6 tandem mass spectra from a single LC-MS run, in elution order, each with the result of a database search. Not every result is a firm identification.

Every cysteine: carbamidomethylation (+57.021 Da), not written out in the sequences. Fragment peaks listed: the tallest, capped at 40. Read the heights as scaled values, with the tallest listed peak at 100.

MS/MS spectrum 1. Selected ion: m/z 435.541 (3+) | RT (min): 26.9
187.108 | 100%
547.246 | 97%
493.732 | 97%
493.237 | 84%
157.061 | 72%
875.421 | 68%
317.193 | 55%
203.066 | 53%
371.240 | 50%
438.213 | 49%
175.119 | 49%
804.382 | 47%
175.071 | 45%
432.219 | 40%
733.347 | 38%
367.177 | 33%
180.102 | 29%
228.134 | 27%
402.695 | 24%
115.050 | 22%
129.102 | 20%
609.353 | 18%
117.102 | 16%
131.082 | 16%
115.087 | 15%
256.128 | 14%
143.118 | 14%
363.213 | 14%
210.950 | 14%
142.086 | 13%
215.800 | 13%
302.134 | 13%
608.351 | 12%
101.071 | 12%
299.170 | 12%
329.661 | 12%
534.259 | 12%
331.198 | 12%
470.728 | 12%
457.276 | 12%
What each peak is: 129.102 y1-H2O, 175.071 a2, 203.066 b2, 299.170 int NIA, 402.695 y6²⁺, 438.213 y7²⁺, 804.382 y6, 875.421 y7
Peptide: SDNIARENEEK [0.45]; alternatively none of these [0.55]
Measured neutral mass: 1303.601 Da

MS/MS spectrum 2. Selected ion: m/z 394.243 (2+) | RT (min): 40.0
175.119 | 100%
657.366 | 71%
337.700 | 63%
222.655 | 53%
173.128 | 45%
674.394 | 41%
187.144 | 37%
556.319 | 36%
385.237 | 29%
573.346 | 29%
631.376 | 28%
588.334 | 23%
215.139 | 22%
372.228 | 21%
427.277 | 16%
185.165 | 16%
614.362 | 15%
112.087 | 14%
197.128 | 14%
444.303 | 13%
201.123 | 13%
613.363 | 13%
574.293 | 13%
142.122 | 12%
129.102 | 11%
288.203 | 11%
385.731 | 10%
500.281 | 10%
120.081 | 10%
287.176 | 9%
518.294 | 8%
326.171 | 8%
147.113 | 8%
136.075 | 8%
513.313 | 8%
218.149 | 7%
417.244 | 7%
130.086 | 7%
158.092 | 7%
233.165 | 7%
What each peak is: 112.087 Imm-R-NH3, 158.092 y1-NH3, 173.128 a2, 175.119 y1, 201.123 b2, 288.203 y2, 337.700 y6²⁺, 385.237 prec-H2O²⁺, 385.731 prec-NH3²⁺, 500.281 b5, 513.313 y4-NH3, 613.363 b6, 657.366 y6-NH3, 674.394 y6
Peptide: LSGNKIR [0.35]; alternatively none of these [0.65]
Measured neutral mass: 786.471 Da

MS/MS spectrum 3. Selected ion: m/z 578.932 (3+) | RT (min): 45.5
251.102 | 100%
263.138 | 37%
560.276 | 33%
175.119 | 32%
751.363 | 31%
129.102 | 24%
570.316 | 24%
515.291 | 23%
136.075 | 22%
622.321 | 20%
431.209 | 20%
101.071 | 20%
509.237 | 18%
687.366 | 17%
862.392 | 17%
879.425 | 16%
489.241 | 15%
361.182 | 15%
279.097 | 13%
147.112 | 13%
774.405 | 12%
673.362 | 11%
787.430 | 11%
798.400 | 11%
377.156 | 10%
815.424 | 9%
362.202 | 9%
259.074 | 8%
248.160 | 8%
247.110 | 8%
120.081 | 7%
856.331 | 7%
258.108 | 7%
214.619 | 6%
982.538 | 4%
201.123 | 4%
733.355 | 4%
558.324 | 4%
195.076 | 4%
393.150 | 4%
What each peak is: 101.071 Imm-Q, 175.119 y1, 259.074 b2-H2O, 361.182 y3, 393.150 b6-H2O²⁺, 489.241 y4, 560.276 y5, 673.362 y6, 774.405 y7, 856.331 b7-H2O
Peptide: EM[+15.9949]LEHM[+15.9949]ASTLAQGER [0.90]
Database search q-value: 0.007
Measured neutral mass: 1733.774 Da
Residues the ladder does not order: E1-S8, G13-E14

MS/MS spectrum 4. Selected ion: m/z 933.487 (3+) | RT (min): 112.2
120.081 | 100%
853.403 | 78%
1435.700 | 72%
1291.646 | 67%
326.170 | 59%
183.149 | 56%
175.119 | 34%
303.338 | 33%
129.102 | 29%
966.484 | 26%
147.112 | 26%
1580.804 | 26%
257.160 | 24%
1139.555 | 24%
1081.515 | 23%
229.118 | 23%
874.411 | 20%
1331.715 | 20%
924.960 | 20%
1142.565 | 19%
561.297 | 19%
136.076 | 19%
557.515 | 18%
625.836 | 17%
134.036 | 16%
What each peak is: 136.076 Imm-Y, 175.119 y1, 229.118 int ID, 326.170 int PID, 561.297 y5, 625.836 b11²⁺, 853.403 y7, 966.484 y8, 1081.515 y9, 1291.646 y11, 1435.700 y13
Peptide: IAIM[+15.9949]HLGWIAQIGSPIDIYETPTSR [0.90]
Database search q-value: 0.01
Measured neutral mass: 2797.439 Da
Residues the ladder does not order: I1-Q11, G13-S14, P15-I16, Y19-E20, T21-S24

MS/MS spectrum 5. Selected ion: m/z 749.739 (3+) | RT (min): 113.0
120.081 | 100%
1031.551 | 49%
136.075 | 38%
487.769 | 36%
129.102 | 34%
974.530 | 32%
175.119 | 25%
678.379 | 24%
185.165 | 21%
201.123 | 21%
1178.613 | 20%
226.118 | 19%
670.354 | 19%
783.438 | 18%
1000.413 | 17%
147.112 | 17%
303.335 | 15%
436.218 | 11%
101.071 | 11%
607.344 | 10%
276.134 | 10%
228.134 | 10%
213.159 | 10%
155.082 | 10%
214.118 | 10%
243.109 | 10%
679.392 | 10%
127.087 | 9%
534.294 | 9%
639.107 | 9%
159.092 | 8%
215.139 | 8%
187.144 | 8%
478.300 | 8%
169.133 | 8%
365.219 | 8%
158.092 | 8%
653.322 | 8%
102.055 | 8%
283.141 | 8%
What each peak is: none
Peptide: unidentified
Measured neutral mass: 2246.195 Da

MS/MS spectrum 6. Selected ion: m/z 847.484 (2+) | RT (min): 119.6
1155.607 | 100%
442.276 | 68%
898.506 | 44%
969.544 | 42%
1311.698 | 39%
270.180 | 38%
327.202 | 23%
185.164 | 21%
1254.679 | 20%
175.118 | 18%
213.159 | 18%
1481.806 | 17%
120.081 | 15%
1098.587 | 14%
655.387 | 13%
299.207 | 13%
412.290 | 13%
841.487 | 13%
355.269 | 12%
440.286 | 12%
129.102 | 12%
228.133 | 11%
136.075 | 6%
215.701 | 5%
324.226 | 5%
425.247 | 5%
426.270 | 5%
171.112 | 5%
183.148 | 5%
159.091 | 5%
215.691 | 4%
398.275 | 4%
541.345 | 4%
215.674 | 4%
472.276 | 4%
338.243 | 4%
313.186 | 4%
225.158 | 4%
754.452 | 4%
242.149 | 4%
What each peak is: none
Peptide: no reliable match
Measured neutral mass: 1692.953 Da

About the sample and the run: The proteins had been digested by trypsin. Source instrument: Q Exactive HF.